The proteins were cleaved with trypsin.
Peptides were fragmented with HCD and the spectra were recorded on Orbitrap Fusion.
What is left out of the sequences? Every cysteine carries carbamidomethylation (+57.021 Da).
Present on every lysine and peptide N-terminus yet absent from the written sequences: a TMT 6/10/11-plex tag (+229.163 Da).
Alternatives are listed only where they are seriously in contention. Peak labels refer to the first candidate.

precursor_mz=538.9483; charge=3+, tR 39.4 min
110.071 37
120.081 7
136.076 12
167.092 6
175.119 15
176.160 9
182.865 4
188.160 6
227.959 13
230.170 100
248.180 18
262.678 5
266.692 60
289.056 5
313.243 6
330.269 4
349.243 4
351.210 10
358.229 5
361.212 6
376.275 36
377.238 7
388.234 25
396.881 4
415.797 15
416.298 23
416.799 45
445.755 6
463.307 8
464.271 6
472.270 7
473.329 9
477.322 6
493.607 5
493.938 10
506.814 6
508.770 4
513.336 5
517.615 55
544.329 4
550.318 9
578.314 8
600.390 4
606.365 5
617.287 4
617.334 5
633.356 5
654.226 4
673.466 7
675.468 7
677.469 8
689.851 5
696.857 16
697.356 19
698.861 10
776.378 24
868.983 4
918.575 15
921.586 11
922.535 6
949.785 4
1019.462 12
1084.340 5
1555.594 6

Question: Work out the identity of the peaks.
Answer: y1 +R (175.119), y2++ +K (266.692), y4++ +QD (388.234), b1 +F (377.238), b2 +S (464.271), b3 +N (578.314), b5-CH4SO (776.378), b7-CH4SO (1019.462), a1 (349.243), a3 (550.318), precursor-CH4SO+++ (517.615), immonium F (120.081), intact tag (230.170)

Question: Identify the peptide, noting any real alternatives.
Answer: FSNM[+15.9949]DQDKR (high, 99%)

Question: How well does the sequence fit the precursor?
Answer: The m/z calculates to 538.9485, so the error is -0.4 ppm.

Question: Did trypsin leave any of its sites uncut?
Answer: 1 (after K8).

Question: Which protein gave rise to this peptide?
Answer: Innexin inx3 (Inx3, Q9VAS7), residues 222 to 230.

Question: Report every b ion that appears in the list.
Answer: b1, b2 and b3.